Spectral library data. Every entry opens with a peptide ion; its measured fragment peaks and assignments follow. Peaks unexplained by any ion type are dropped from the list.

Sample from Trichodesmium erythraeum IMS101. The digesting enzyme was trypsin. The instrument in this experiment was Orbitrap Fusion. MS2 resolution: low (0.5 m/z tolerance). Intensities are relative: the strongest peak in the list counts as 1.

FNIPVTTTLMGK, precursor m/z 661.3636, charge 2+
147.00   0.03 y1
187.06   0.02 y2-17
204.01   0.06 y2
234.10   0.12 a2
244.04   0.02 b2-18
245.01   0.18 b2-17
262.04   1.00 b2
335.12   0.12 y3
375.09   0.03 b3
448.19   0.09 y4
449.20   0.03 y4 13C
455.22   0.02 b4-17
472.14   0.03 b4
549.21   0.10 y5
650.25   0.07 y6
651.27   0.03 y6 13C
733.28   0.04 y7-18
751.28   0.26 y7
752.33   0.07 y7 13C
850.40   0.11 y8
851.37   0.07 y8 13C
947.43   0.61 y9
948.41   0.26 y9 13C
1060.49   0.05 y10
Confidence: very strong, 99%